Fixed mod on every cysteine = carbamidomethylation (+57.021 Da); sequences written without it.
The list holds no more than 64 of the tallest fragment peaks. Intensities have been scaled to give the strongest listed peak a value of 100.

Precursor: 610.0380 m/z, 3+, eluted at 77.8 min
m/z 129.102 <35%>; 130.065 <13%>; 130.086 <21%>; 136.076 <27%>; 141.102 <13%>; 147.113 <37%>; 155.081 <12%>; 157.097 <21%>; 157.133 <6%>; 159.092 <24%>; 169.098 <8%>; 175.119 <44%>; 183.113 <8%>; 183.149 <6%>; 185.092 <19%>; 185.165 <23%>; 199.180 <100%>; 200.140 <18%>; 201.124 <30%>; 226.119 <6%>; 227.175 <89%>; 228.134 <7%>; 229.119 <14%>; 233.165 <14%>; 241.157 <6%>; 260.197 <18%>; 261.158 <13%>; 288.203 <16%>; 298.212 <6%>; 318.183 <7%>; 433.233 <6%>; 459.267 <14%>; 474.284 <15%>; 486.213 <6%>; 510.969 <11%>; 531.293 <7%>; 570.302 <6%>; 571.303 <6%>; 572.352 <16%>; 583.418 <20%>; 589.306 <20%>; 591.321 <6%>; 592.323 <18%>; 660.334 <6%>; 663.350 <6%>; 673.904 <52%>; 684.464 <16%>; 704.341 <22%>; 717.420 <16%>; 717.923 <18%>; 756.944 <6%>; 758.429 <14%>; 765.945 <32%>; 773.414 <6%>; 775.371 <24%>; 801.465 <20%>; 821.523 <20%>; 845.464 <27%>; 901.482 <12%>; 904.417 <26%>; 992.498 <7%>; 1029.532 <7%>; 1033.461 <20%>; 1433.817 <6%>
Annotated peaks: {"129.102": "y1-H2O+", "130.086": "y1-NH3+", "147.113": "y1+", "199.180": "a2+", "227.175": "b2+", "260.197": "y2+", "298.212": "b3+", "510.969": "y14+++", "583.418": "y5+", "663.350": "int(PDSLLH)", "673.904": "y12++", "684.464": "y6+", "717.420": "y13++", "717.923": "y13++ isotope", "756.944": "y14-H2O++", "765.945": "y14++", "801.465": "y15++", "821.523": "y7+"}
Ranking:
- ILAPSPDSLLHTPLIIK, almost certain, 99%
Cleavages seen: 9 of 16 | Source protein: Phospholipid-transporting ATPase ABCA3 (ABCA3, Q99758) | Residues: 1368-1384

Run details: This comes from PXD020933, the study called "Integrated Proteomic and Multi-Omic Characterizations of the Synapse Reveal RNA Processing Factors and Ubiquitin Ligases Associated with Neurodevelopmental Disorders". Species listed for the study: Homo sapiens and Mus musculus. The sample: strain: hiPSC-derived induced neurons; material: induced neurons; time: 3 weeks; extract: postsynaptic density fraction. Digestion protease: trypsin. Spectra were acquired by HCD fragmentation; the instrument was Q Exactive.